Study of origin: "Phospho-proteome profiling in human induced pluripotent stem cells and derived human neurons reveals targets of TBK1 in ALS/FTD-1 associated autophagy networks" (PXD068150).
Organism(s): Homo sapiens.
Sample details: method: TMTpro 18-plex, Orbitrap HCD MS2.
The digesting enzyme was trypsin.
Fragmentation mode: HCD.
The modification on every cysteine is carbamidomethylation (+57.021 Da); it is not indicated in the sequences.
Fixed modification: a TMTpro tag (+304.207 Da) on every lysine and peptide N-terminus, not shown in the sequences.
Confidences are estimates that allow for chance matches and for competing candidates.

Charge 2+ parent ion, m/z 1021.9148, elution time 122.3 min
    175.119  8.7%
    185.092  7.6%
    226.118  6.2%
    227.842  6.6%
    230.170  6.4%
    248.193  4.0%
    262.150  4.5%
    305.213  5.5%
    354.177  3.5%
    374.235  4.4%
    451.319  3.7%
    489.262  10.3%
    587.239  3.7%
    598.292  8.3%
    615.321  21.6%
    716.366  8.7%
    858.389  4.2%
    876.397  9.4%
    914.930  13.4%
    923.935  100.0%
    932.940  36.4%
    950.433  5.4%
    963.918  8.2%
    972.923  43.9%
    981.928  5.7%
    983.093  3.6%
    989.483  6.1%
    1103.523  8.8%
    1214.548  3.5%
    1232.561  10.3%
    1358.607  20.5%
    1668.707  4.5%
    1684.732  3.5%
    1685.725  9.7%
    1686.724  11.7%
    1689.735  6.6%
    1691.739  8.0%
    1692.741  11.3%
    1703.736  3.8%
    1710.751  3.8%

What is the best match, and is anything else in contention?
S[Phospho]DGS[Phospho]ENLCTPQQSR
Probability: 99%
Competing matches: none close

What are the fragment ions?
y1 at 175.119, y2 at 262.150, tag ion at 305.213, internal PQQ at 354.177, b2-H3PO4 at 489.262, b2 at 587.239, y5-NH3 at 598.292, y5 at 615.321, y6 at 716.366, y7-H2O at 858.389, y7 at 876.397, prec-H3PO4++ at 972.923, y8 at 989.483, y9 at 1103.523, y10-H2O at 1214.548, y10 at 1232.561, y12-H3PO4 at 1358.607

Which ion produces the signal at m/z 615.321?
At m/z 615.321: y5, corresponding to the last 5 residues (PQQSR), charge 1+.

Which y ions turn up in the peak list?
y1, y2, y5, y6, y7, y8, y9 and y10.

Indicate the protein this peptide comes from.
Pericentriolar material 1 protein (PCM1, Q15154), residues 869 to 882.